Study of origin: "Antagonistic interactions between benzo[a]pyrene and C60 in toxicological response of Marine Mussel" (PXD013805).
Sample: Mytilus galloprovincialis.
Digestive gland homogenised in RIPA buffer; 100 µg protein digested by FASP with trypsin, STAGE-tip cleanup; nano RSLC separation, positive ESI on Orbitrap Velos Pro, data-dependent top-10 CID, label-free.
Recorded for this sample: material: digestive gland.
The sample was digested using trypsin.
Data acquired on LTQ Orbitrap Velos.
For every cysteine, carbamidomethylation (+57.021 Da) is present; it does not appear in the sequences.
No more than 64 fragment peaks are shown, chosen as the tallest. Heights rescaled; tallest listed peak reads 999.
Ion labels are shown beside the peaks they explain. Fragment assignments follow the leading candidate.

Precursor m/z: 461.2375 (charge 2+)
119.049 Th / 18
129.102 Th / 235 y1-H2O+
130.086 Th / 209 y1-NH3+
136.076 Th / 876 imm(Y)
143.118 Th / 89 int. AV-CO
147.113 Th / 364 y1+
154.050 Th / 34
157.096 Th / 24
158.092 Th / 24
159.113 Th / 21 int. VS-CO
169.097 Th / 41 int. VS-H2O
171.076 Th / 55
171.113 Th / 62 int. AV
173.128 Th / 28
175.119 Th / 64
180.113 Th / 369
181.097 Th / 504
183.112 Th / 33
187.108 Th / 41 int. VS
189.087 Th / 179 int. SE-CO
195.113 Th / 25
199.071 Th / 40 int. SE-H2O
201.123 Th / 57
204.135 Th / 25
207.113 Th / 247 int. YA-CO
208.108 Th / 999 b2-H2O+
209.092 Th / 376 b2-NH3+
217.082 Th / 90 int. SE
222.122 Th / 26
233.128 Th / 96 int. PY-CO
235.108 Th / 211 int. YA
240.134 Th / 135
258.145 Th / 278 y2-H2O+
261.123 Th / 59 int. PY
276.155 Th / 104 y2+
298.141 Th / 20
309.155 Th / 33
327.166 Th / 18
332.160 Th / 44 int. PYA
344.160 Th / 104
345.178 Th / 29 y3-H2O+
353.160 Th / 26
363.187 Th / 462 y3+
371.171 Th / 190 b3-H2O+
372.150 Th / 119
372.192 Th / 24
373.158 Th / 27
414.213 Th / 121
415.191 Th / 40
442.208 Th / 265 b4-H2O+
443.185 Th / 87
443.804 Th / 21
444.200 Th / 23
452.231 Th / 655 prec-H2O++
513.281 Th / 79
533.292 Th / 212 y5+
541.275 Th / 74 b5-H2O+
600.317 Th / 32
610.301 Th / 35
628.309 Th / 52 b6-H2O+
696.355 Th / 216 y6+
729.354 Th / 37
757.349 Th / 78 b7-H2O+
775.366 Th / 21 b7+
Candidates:
#1 QPYAVSEK [high]
Chemical formula: C41H64N10O14; Calculated mass: 920.4603 Da; Mass error: +0.1 ppm; Matched intensity: 75%; Order not fixed by the main ion series: Q1-P2, A4-V5